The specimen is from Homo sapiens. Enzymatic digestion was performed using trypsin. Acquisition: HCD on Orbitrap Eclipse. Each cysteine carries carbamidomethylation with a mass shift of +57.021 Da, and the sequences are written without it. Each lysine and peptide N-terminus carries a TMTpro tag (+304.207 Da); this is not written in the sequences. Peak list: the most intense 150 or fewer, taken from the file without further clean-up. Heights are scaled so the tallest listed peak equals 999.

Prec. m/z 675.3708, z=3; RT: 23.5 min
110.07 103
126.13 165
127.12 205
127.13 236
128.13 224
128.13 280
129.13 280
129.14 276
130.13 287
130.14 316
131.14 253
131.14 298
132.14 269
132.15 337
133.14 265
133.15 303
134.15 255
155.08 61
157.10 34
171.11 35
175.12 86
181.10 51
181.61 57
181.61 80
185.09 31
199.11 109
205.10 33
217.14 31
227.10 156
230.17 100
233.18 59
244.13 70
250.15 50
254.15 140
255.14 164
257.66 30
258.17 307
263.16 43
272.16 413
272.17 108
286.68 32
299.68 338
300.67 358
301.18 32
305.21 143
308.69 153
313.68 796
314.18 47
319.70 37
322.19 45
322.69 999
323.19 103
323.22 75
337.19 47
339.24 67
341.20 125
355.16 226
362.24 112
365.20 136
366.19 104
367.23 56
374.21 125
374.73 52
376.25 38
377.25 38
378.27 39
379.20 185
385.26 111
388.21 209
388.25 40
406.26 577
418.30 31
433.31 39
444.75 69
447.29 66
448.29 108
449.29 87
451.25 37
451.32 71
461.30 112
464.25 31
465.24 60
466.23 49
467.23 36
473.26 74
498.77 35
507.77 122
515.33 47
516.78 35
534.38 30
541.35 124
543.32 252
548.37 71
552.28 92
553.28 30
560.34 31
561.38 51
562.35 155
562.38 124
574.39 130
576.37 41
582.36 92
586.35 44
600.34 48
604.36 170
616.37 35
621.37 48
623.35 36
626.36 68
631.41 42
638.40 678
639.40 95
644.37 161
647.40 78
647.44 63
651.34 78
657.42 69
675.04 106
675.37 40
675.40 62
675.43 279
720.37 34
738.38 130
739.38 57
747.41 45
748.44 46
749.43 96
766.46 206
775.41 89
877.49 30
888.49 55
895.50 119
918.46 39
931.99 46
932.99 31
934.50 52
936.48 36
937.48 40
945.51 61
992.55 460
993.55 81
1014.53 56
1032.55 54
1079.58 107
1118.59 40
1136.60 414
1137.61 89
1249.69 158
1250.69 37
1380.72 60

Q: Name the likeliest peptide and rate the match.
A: THTMLGSPEQPGVIPR
Certainty: 0.99

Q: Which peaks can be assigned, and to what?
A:
110.07,imm(H)
126.13,reporter ion
127.12,reporter ion
127.13,reporter ion
128.13,reporter ion
128.13,reporter ion
129.13,reporter ion
129.14,reporter ion
130.13,reporter ion
130.14,reporter ion
131.14,reporter ion
131.14,reporter ion
132.14,reporter ion
132.15,reporter ion
133.14,reporter ion
133.15,reporter ion
134.15,reporter ion
155.08,internal PG
157.10,internal GV
171.11,internal LG
175.12,y1
185.09,internal SP
199.11,internal PE-CO
227.10,internal PE
254.15,internal PGV
255.14,y2-NH3
263.16,b2-H2O 2+
272.16,b2 2+
272.17,y2
305.21,whole tag
313.68,b3-H2O 2+
314.18,b3-H2O 2+ isotope
319.70,y6 2+
322.69,b3 2+
323.19,b3 2+ isotope
355.16,internal PEQ
367.23,internal PGVI
378.27,a1
379.20,b4-H2O 2+
385.26,y3
388.21,b4 2+
406.26,b1
444.75,b5 2+
464.25,b6-H2O 2+
473.26,b6 2+
507.77,b7-H2O 2+
515.33,a2
516.78,b7 2+
541.35,y5
543.32,b2
616.37,a3
621.37,y6-NH3
626.36,b3-H2O
638.40,y6
639.40,y6 isotope
644.37,b3
675.37,prec 3+
747.41,a4
749.43,y7-NH3
766.46,y7
775.41,b4
877.49,y8-H2O
888.49,b5
895.50,y8
945.51,b6
992.55,y9
993.55,y9 isotope
1014.53,b7-H2O
1032.55,b7
1079.58,y10
1118.59,y11-H2O
1136.60,y11
1137.61,y11 isotope
1249.69,y12
1250.69,y12 isotope
1380.72,y13

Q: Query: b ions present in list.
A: b1, b2, b3, b4, b5, b6 and b7.